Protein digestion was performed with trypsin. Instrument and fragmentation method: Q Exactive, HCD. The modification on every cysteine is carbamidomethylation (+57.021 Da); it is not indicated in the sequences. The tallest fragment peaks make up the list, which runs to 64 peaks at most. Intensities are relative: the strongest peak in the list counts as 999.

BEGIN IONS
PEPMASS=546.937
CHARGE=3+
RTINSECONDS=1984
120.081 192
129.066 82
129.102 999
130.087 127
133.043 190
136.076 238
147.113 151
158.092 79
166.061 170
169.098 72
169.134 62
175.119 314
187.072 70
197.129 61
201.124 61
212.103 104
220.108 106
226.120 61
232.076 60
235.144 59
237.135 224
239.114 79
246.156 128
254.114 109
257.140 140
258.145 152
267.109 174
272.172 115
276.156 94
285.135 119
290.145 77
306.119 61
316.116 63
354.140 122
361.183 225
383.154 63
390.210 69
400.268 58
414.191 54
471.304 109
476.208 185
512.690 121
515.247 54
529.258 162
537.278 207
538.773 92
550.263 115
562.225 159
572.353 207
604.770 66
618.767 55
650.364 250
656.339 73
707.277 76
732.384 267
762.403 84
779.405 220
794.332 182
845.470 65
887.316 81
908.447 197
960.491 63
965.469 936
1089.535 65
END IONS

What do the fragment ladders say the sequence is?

The precursor has m/z 546.937 and charge 3+, which gives a neutral mass of 1637.789 Da.

The y-ion series, read from the C-terminus, with a start of 19.018 (water plus a proton):
y1 175.119: +156.101 = R
y2 272.172: +97.053 = P
y3 400.268: +128.096 = K
y4 471.304: +71.036 = A
y5 572.353: +101.049 = T
y6 732.384: +160.031 = C(+57.02)
y7 845.470: +113.086 = L/I
y8 960.491: +115.021 = D
y9 1089.535: +129.044 = E
The gap from the last y ion to the whole peptide (MH+) is 549.26, which corresponds to a gap, left open

b series | from N-terminus | start H+ (1.007):
b2 267.109: +266.102 = a gap that fits E + H (order open)
b3 354.140: +87.031 = S
b5 550.263: +196.123 = a gap that fits P + V (order open)
b7 794.332: +244.069 = a gap that fits D + E, or M(+15.99) + P (order open)

Together the steps give <gap 266.102>S<gap 196.123>EDLCTAKPR, with each open stretch written as its mass. Leu and Ile weigh the same, so both are written L.

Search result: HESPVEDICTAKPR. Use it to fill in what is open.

266.102 Da is HE, whose residues add up to 266.102.
196.123 Da is PV, whose residues add up to 196.121.
Its calculated mass is 1637.783 Da, and the precursor gives 1637.789.

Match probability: 99%
Assigned peaks:
mz,ion
175.119,y1
732.384,y6
572.353,y5
133.043,imm. C(cam)
794.332,b7
267.109,b2
354.140,b3
272.172,y2
550.263,b5
471.304,y4
239.114,a2
158.092,y1-NH3
1089.535,y9
845.470,y7
960.491,y8
400.268,y3